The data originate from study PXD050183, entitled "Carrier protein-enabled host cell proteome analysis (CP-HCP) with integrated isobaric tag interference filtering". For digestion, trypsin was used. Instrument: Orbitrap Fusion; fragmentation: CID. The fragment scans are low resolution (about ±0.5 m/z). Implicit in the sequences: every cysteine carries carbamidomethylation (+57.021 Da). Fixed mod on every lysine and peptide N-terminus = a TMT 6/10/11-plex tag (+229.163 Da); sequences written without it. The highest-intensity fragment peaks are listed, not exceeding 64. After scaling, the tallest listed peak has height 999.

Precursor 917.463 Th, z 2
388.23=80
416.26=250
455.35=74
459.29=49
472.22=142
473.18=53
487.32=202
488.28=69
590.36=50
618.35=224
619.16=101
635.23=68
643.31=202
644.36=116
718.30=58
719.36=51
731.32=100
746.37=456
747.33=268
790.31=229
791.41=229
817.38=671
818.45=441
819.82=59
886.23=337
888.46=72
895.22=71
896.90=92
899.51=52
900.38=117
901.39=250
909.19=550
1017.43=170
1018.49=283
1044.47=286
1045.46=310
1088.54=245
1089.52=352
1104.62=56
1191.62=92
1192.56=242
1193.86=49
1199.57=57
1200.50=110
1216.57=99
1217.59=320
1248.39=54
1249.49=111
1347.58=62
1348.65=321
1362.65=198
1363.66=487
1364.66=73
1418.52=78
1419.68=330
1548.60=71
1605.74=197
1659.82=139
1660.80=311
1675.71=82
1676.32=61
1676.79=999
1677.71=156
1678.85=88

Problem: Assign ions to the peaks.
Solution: 817.38 (b6) | 746.37 (b5) | 818.45 (b6 13C) | 1044.47 (b8) | 747.33 (b5 13C) | 416.26 (b2) | 901.39 (y8-17) | 1088.54 (y10) | 790.31 (y7) | 618.35 (b4) | 487.32 (b3) | 643.31 (y6) | 1362.65 (b11) | 1017.43 (y9) | 472.22 (y4) | 1659.82 (b14) | 900.38 (y8-18) | 619.16 (b4 13C) | 1216.57 (y11) | 1191.62 (b9) | 388.23 (a2) | 455.35 (y4-17) | 888.46 (a7) | 488.28 (b3 13C) | 1347.58 (y12) | 718.30 (a5) | 1199.57 (y11-17) | 473.18 (y4 13C) | 899.51 (b7-17) | 590.36 (a4) | 459.29 (a3)

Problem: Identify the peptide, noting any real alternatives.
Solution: GEAMQAVQFGNPAER
ID confidence: confident, 99%
Not ruled out: nothing close

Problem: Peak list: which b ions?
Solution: b2, b3, b4, b5, b6, b8, b9, b11 and b14.

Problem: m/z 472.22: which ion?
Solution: m/z 472.22: y4, the last 4 residues (PAER), charge 1+.

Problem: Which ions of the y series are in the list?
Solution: y4, y6, y7, y9, y10, y11 and y12.